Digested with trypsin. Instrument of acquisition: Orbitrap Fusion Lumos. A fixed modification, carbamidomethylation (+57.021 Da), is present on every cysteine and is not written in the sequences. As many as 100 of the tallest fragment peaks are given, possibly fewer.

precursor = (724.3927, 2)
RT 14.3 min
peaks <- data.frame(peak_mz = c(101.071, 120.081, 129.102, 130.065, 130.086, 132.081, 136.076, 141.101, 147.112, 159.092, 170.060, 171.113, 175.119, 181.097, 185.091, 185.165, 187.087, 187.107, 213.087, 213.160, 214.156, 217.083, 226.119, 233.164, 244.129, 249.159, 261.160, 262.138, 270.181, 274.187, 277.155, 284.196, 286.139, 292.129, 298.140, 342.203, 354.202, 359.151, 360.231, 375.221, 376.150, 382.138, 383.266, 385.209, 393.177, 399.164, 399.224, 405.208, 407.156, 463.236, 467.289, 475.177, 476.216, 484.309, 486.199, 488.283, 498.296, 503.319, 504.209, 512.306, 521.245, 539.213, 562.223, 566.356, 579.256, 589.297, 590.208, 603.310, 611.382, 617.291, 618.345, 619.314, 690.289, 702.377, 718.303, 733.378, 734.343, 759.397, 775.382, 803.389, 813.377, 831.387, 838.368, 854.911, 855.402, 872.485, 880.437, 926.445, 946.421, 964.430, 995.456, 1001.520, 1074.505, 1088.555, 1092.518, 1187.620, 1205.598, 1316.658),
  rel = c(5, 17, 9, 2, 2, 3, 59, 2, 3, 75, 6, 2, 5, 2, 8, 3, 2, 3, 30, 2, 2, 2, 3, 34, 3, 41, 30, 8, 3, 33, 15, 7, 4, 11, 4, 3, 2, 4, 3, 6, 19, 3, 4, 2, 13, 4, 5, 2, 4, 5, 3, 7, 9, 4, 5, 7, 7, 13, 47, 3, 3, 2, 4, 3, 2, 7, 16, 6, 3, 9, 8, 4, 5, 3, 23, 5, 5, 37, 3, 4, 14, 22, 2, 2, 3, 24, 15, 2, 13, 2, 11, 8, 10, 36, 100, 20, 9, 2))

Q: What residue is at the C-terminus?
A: R, that is, arginine.

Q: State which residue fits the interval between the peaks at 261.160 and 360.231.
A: A difference of 99.071 is observed; it matches valine (V), residue mass 99.068.

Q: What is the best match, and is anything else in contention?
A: {"FLVSELGVDVDVR": "almost certain"}

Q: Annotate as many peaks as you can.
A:
- 175.119: y1
- 274.187: y2
- 488.283: y4
- 603.310: y5
- 702.377: y6
- 759.397: y7
- 872.485: y8
- 1001.520: y9
- 1088.555: y10
- 1187.620: y11
- 261.160: b2
- 360.231: b3
- 233.164: a2
- 270.181: int(LGV)
- 385.209: int(LGVD)
- 399.224: int(ELGV)
- 120.081: imm F

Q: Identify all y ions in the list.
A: y1, y2, y4, y5, y6, y7, y8, y9, y10 and y11.

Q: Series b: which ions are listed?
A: b2 and b3.